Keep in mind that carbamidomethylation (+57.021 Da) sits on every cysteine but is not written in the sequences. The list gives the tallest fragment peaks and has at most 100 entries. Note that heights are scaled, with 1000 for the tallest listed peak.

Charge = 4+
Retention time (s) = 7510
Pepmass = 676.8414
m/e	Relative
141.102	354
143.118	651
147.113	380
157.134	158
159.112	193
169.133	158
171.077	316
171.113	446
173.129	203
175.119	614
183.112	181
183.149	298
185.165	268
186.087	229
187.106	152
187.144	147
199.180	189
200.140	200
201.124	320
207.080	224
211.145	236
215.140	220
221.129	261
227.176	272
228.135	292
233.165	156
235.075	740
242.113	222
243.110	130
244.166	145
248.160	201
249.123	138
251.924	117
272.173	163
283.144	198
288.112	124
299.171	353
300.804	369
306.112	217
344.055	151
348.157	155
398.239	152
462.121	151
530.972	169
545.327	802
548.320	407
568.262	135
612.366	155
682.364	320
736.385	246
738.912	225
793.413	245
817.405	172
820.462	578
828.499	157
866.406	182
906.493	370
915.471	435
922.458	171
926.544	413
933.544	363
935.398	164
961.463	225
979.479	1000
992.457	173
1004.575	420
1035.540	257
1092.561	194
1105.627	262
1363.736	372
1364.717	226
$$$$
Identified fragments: a2 143.118, y1 147.113, b2 171.113, y2 248.160, b3 299.171, b4 398.239, y5 545.327, y7 793.413, y8 922.458, y9-H2O 961.463, y9 979.479, y10 1092.561
First choice: GLQVVEHACSVTSLMLGETM[Oxidation]PSITK
Probability: 90%
Calculated monoisotopic mass: 2703.3282 Da
Precursor mass error: +3.1 ppm
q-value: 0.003
Source protein: Methylmalonate-semialdehyde/malonate-semialdehyde dehydrogenase [acylating], mitochondrial (Aldh6a1, Q02253)
Position in protein: 141-165
Taxon: Rattus norvegicus
Neutral mass: 2703.336 Da
Residues whose order the peaks leave open: G1-L2, V5-M15, T19-M20, P21-I23

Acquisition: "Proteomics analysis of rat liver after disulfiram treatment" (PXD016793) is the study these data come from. Organism of origin: Rattus norvegicus. Sample details: strain: Sprague-Dawley; material: liver; treatment: none (standard diet alone); dose: 0 mg/kg body weight; medium: standard diet; time: 12 weeks. The proteins were cleaved with trypsin. Acquisition details: instrument Q Exactive, fragmentation HCD.